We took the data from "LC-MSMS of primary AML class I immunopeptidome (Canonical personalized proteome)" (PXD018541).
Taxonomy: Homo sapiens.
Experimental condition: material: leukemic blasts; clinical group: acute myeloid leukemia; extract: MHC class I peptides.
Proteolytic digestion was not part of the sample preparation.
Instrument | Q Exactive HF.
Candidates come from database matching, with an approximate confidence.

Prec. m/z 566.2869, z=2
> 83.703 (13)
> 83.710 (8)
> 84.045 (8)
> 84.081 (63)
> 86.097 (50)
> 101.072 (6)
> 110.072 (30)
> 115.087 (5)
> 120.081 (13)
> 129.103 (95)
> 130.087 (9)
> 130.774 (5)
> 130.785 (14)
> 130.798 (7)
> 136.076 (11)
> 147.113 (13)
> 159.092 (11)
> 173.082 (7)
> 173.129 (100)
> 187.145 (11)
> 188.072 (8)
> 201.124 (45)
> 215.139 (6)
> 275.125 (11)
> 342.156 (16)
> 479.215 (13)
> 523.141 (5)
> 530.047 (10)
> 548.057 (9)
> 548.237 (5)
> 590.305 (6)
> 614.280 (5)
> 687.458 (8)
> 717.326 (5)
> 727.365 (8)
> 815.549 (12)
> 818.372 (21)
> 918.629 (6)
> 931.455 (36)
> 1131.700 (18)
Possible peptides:
- TVLTTHHHW (0.99)
Formula: C52H74N16O13; Backbone bonds with an ion: 5 of 8; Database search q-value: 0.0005; Protein's organism: Homo sapiens; Precursor neutral mass: 1130.559 Da; Order not shown by the fragments: T1-V2, T5-H6, H8-W9
Assigned peaks: 342.156 (y2), 479.215 (y3), 717.326 (y5), 818.372 (y6), 931.455 (y7), 201.124 (b2), 173.129 (a2), 187.145 (int. LT-CO), 215.139 (int. LT), 275.125 (int. HH), 86.097 (imm. L/I), 110.072 (imm. H), 159.092 (imm. W)